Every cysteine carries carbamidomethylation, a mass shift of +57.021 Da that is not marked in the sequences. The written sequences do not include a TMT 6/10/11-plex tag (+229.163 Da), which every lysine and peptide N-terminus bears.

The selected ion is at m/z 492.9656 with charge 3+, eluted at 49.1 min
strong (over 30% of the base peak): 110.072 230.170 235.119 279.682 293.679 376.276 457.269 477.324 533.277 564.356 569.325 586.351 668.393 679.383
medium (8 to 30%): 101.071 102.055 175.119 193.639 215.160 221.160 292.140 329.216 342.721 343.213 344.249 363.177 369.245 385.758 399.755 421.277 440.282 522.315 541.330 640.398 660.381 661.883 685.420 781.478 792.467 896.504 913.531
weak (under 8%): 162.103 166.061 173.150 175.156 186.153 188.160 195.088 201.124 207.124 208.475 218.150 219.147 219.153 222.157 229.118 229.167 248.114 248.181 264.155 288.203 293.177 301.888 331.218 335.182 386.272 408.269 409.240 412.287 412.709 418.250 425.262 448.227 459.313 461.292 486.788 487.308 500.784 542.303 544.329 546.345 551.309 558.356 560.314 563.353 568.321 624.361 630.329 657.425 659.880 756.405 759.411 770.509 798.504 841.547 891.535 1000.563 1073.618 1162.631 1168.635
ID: RAEVLDSTK
How sure: 99%
Calculated mass: 1475.8713 Da
Error: +2.5 ppm
Bonds covered: 7 of 8
Source protein: Cytochrome b-c1 complex subunit Rieske, mitochondrial (Uqcrfs1, Q9CR68)
Species: Mus musculus
Precursor neutral mass: 1475.875 Da
Fragment ions: 293.679 is b3(2+), 564.356 is y3, 569.325 is b3-NH3, 457.269 is b6(2+), 230.170 is whole tag, 679.383 is y4, 376.276 is y1, 668.393 is b4-NH3, 477.324 is y2, 586.351 is b3, 913.531 is b6, 440.282 is b2-NH3, 685.420 is b4, 792.467 is y5, 399.755 is b5(2+), 343.213 is b4(2+), 102.055 is imm(E), 896.504 is b6-NH3, 193.639 is b1(2+), 781.478 is b5-NH3, 500.784 is b7(2+), 657.425 is a4, 798.504 is b5, 770.509 is a5, 558.356 is a3, 229.118 is EV internal, 386.272 is b1, 1000.563 is b7, 891.535 is y6, 546.345 is y3-H2O, 201.124 is EV-CO internal, 542.303 is b8-H2O(2+), 551.309 is b8(2+), 459.313 is y2-H2O

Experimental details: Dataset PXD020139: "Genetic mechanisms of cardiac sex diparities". Source organism: Mus musculus. The sample: material: heart; mixed conditions: sexes and strains or genotypes in one TMT set; fraction: 3. The peptides come from proteins digested with trypsin. The mass spectrometer used was Q Exactive HF, with HCD as the fragmentation method.